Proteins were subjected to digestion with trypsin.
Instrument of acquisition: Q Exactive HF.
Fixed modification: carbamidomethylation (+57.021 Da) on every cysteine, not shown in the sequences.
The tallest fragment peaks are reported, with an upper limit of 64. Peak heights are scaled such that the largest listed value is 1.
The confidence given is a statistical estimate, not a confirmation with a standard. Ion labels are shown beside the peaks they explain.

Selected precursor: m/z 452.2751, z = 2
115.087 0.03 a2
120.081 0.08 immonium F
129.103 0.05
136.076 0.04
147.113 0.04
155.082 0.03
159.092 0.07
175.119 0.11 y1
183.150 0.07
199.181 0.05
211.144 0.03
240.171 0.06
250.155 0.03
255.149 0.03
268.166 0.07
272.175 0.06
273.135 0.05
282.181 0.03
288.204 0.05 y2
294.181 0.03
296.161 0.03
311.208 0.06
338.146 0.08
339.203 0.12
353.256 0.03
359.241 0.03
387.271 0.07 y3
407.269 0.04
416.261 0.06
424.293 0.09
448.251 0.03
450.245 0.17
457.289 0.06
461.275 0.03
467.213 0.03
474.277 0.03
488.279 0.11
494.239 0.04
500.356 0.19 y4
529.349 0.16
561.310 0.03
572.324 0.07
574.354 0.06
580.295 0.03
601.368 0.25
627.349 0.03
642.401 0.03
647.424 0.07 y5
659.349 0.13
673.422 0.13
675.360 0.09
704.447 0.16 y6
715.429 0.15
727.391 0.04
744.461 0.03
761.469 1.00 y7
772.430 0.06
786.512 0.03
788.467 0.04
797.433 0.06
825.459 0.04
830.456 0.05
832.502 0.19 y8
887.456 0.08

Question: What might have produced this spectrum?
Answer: AAGGFLVLR
Conf.: 0.99
Alternatives: none close
Apparently also in the isolation window: NKVQDLENQLR (3+, m/z 452.92): 416.261 -> y3 | 659.349 -> y5 | 772.430 -> y6 | 887.456 -> y7